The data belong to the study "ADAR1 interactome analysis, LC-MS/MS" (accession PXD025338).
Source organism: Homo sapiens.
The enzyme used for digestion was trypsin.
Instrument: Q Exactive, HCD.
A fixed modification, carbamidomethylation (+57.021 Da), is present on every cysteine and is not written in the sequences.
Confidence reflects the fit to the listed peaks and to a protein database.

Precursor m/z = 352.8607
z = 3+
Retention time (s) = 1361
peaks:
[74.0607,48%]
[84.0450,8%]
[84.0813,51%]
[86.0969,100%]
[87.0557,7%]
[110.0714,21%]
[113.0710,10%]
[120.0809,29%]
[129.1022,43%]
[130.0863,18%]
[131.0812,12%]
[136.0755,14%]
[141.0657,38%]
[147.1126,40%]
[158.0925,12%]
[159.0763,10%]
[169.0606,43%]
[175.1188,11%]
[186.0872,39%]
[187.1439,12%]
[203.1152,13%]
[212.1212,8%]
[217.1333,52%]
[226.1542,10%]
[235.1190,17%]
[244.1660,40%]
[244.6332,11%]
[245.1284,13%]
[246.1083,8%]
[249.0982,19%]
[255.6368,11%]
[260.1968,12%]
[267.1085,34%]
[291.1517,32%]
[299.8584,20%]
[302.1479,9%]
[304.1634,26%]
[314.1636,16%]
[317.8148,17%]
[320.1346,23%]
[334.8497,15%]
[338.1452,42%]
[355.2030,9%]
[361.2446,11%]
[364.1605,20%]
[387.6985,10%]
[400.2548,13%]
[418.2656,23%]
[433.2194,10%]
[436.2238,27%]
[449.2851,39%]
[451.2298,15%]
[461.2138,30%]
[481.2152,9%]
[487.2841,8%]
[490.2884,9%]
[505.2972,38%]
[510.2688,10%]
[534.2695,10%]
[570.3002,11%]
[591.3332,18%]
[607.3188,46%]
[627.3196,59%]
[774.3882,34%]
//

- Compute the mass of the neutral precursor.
  It comes to 1055.560 Da, via (m/z − 1.00728) × 3.

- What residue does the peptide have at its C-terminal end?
  Residue: lysine (K).

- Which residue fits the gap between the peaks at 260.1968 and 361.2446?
  Here the gap is 101.0478, a match for threonine (T) with its residue mass of 101.0477.

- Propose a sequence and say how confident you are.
  EHALTSGTIK
Match confidence: 0.99
Could also be: none close

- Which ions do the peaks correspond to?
    86.0969 imm(L/I)
  84.0813 imm(K-NH3)
  74.0607 y1++
  129.1022 y1-H2O+
  338.1452 b3+
  147.1126 y1+
  505.2972 y5+
  267.1085 b2+
  320.1346 b3-H2O+
  418.2656 y4+
  110.0714 imm(H)
  249.0982 b2-H2O+
  130.0863 y1-NH3+
  451.2298 b4+
  400.2548 y4-H2O+
  260.1968 y2+
  361.2446 y3+
  433.2194 b4-H2O+
  534.2695 b5-H2O+
  84.0450 imm(E-H2O)
  487.2841 y5-H2O+
  246.1083 internal TSG

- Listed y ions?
  y1, y2, y3, y4 and y5.